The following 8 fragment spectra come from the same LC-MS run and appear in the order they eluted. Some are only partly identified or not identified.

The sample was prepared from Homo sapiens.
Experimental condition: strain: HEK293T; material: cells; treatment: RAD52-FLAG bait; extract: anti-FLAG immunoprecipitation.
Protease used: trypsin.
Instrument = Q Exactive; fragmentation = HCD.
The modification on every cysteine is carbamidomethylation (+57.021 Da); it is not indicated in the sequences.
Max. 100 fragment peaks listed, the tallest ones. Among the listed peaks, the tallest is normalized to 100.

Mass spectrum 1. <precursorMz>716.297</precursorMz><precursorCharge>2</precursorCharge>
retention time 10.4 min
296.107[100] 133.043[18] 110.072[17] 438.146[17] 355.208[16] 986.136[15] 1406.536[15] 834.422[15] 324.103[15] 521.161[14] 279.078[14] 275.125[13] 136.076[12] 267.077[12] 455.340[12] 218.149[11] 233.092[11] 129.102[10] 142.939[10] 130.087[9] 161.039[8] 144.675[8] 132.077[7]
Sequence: CYNCGGLDHHAK
Probability correct: 0.90
Assignments: 218.149 (y2), 355.208 (y3), 834.422 (y8), 324.103 (b2), 438.146 (b3), 129.102 (y1-H2O), 130.087 (y1-NH3), 133.043 (a1), 296.107 (a2), 275.125 (int. HH), 110.072 (imm. H), 136.076 (imm. Y)

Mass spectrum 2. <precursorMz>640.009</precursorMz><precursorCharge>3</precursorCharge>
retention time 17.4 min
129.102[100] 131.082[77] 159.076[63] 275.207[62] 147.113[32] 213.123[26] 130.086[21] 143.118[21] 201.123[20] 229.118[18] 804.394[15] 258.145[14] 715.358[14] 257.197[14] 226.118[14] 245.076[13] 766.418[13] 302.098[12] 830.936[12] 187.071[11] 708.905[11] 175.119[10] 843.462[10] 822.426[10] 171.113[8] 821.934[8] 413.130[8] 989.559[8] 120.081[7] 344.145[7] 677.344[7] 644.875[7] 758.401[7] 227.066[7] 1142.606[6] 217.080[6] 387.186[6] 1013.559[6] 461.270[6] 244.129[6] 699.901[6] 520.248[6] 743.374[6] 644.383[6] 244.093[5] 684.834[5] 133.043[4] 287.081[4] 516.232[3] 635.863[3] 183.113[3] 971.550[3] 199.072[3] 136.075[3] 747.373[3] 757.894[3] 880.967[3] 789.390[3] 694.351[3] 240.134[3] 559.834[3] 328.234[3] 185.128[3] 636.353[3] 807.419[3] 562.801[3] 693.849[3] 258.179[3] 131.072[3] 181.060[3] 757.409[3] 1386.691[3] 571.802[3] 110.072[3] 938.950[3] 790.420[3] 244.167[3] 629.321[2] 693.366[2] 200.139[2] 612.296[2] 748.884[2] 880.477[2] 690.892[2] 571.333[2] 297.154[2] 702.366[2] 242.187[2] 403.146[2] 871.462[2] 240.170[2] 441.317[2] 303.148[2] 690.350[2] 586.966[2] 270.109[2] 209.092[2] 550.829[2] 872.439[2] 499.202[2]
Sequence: SIGEKTEASLVWFTPPR
Probability correct: 0.75
Assignments: 175.119 (y1), 702.366 (y12++), 766.418 (y13++), 830.936 (y14++), 201.123 (b2), 258.145 (b3), 387.186 (b4), 872.439 (b16++), 1386.691 (y12-NH3), 693.366 (y12-H2O++), 693.849 (y12-NH3++), 757.409 (y13-H2O++), 757.894 (y13-NH3++), 821.934 (y14-H2O++), 822.426 (y14-NH3++), 183.113 (b2-H2O), 240.134 (b3-H2O), 120.081 (imm. F), 694.351 (y12-NH3++ 13C)

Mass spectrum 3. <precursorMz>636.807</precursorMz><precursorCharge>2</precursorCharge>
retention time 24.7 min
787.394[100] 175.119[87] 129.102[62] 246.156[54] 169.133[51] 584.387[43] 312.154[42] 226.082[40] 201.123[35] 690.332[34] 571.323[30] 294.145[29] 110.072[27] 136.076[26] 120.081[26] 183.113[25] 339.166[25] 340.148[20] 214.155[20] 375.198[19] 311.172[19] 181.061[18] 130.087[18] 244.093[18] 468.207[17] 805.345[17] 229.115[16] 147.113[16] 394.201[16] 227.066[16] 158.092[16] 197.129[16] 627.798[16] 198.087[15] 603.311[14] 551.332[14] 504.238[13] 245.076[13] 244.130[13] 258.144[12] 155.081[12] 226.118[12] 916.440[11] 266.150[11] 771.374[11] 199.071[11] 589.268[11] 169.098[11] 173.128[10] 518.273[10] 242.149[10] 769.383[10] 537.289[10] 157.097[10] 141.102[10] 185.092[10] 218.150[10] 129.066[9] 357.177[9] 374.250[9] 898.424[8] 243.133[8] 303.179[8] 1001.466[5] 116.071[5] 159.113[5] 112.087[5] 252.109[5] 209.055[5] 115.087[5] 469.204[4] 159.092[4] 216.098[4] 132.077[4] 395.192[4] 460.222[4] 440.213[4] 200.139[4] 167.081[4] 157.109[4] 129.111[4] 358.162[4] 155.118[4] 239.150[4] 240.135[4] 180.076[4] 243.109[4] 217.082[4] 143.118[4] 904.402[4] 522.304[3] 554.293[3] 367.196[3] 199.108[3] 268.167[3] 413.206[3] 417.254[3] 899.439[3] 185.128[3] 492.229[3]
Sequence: QDLEPSVEEAR
Probability correct: 0.99
Assignments: 175.119 (y1), 246.156 (y2), 375.198 (y3), 504.238 (y4), 603.311 (y5), 787.394 (y7), 394.201 (y7++), 916.440 (y8), 244.093 (b2), 357.177 (b3), 898.424 (b8), 157.109 (y1-H2O), 158.092 (y1-NH3), 226.082 (b2-H2O), 227.066 (b2-NH3), 339.166 (b3-H2O), 340.148 (b3-NH3), 468.207 (b4-H2O), 216.098 (a2), 627.798 (parent-H2O++), 358.162 (int. DLE), 413.206 (int. EPSV), 112.087 (imm. R-NH3)

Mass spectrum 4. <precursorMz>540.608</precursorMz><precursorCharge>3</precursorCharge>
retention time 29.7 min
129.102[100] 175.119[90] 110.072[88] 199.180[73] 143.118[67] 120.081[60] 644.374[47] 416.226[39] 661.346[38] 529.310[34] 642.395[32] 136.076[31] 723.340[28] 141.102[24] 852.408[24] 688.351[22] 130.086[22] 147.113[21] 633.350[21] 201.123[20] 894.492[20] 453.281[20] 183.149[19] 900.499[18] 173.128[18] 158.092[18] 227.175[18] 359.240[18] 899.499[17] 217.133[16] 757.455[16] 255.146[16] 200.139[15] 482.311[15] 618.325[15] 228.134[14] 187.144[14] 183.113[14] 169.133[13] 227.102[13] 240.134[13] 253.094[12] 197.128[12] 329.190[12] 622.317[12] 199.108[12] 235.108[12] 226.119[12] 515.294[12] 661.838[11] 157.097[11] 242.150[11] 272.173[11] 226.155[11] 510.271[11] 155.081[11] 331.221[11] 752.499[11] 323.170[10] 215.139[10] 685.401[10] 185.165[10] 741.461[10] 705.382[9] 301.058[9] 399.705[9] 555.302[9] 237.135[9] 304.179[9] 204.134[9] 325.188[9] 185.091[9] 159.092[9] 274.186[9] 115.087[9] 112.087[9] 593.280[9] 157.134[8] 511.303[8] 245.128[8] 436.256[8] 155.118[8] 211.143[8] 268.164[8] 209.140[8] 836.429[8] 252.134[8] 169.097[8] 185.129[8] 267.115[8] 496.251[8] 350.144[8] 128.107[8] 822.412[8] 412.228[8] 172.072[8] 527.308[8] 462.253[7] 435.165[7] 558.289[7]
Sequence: RFPPYHVGQTFDR
Probability correct: 0.55
Assignments: 175.119 (y1), 723.340 (y6), 822.412 (y7), 304.179 (b2), 661.346 (b5), 399.705 (b6++), 158.092 (y1-NH3), 633.350 (a5), 110.072 (imm. H), 112.087 (imm. R-NH3), 120.081 (imm. F), 136.076 (imm. Y)

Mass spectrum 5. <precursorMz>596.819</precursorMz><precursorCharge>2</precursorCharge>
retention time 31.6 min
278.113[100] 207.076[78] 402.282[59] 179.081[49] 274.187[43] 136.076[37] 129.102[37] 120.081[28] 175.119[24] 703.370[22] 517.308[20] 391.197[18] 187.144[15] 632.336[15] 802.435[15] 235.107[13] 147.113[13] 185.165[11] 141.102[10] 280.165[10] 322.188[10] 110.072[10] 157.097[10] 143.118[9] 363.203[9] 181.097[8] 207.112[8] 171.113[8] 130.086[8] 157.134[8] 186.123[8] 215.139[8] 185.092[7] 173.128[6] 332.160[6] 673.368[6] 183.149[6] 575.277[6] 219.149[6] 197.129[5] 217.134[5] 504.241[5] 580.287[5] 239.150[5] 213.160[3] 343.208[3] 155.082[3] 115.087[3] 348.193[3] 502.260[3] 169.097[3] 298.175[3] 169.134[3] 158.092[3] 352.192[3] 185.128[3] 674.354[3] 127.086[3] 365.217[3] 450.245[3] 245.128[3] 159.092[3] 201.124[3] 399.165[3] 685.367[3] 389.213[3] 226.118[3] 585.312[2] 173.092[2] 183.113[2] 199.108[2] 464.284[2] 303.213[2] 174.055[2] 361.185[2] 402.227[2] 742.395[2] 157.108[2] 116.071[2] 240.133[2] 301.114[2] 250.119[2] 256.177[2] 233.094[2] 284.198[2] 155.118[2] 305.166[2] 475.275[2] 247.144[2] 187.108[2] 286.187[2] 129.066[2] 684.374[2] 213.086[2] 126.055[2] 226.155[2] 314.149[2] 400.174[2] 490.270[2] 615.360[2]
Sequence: KM(ox)LDKAVSER
Probability correct: 0.80
Assignments: 175.119 (y1), 391.197 (y3), 490.270 (y4), 389.213 (b3), 504.241 (b4), 632.336 (b5), 703.370 (b6), 352.192 (b6++), 802.435 (b7), 157.108 (y1-H2O), 158.092 (y1-NH3), 450.245 (y8-H2O++), 685.367 (b6-H2O)

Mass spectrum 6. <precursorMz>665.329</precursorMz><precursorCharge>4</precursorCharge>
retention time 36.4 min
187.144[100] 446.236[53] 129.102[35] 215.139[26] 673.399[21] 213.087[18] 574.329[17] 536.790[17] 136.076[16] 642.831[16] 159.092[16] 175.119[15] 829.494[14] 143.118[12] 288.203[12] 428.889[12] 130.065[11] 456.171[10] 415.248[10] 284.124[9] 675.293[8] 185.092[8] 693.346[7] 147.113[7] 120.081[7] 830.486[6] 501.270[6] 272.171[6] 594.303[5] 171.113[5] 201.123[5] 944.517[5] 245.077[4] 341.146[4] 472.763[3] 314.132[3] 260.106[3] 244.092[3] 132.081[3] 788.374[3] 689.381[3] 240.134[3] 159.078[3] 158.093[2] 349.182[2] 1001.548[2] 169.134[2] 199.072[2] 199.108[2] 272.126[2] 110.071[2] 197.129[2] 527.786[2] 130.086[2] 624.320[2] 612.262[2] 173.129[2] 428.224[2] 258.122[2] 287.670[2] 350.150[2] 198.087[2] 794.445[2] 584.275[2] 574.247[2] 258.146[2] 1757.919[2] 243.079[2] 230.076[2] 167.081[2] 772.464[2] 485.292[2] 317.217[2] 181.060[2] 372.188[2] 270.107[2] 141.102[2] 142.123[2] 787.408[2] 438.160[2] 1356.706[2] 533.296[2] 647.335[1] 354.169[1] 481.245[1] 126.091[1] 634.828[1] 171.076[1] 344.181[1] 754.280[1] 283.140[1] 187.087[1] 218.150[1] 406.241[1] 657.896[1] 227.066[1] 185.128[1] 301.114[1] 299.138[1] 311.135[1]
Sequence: TLEDNSEKWAVTPDAGDGVVKPSSR
Probability correct: 0.99
Assignments: 175.119 (y1), 349.182 (y3), 446.236 (y4), 574.329 (y5), 287.670 (y5++), 673.399 (y6), 772.464 (y7), 829.494 (y8), 415.248 (y8++), 944.517 (y9), 472.763 (y9++), 1001.548 (y10), 501.270 (y10++), 536.790 (y11++), 594.303 (y12++), 642.831 (y13++), 428.889 (y13+++), 215.139 (b2), 344.181 (b3), 158.093 (y1-NH3), 428.224 (y4-H2O), 406.241 (y8-H2O++), 527.786 (y11-H2O++), 197.129 (b2-H2O), 187.144 (a2), 143.118 (int. AV-CO), 167.081 (int. PS-H2O), 171.113 (int. AV), 173.129 (int. VT-CO), 185.092 (int. PS), 199.108 (int. TP), 201.123 (int. VT), 213.087 (int. PD), 227.066 (int. ED-H2O), 230.076 (int. DN), 240.134 (int. EK-H2O), 244.092 (int. DAG), 245.077 (int. ED), 258.122 (int. WA), 258.146 (int. EK), 272.126 (int. DGV), 284.124 (int. PDA), 301.114 (int. AGDG), 314.132 (int. TPD), 341.146 (int. PDAG), 456.171 (int. PDAGD), 159.092 (imm. W)

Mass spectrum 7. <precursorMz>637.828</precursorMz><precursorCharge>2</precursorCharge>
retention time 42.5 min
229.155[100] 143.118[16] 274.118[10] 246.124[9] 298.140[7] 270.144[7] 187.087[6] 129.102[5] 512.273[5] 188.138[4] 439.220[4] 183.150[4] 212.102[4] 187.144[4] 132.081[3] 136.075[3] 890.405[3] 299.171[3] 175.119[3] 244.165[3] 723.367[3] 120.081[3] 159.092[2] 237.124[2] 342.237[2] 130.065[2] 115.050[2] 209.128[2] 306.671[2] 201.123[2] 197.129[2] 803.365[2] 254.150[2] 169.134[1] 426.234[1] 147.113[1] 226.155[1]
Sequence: NLAMFPDTIPR
Probability correct: 0.45
Could also be: VPSSSRTVGCPK [0.05]
The evidence is split between these peptides.
Assignments, taking the likeliest candidate: 175.119 (y1), 299.171 (b3), 890.405 (b8), 120.081 (imm. F)

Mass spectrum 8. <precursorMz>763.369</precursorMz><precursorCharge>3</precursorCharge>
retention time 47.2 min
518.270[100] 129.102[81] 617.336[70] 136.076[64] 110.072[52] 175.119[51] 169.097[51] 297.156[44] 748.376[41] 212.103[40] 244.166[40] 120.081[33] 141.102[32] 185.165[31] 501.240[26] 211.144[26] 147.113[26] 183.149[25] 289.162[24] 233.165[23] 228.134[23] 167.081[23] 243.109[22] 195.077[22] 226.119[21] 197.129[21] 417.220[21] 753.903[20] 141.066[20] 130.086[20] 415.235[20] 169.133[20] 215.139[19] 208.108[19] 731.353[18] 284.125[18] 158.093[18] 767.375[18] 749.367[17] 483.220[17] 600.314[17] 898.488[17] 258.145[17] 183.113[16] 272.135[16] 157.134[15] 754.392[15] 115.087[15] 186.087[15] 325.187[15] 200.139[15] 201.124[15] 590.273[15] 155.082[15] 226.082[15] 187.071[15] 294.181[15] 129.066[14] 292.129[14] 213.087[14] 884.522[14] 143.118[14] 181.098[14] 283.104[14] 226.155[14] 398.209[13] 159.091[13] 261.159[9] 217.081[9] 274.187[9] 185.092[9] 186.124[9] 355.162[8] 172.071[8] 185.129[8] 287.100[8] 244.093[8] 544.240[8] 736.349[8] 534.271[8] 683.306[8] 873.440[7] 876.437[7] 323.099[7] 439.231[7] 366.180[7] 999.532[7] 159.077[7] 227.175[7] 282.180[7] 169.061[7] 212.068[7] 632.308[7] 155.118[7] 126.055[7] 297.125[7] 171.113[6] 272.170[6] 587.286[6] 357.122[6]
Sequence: ADPAQTSDTLALNNQMVTQNR
Probability correct: 0.99
Assignments: 175.119 (y1), 289.162 (y2), 417.220 (y3), 518.270 (y4), 617.336 (y5), 748.376 (y6), 876.437 (y7), 187.071 (b2), 284.125 (b3), 355.162 (b4), 483.220 (b5), 158.093 (y1-NH3), 272.135 (y2-NH3), 501.240 (y4-NH3), 600.314 (y5-NH3), 731.353 (y6-NH3), 366.180 (y6-NH3++), 169.061 (b2-H2O), 159.077 (a2), 297.156 (int. PAQ)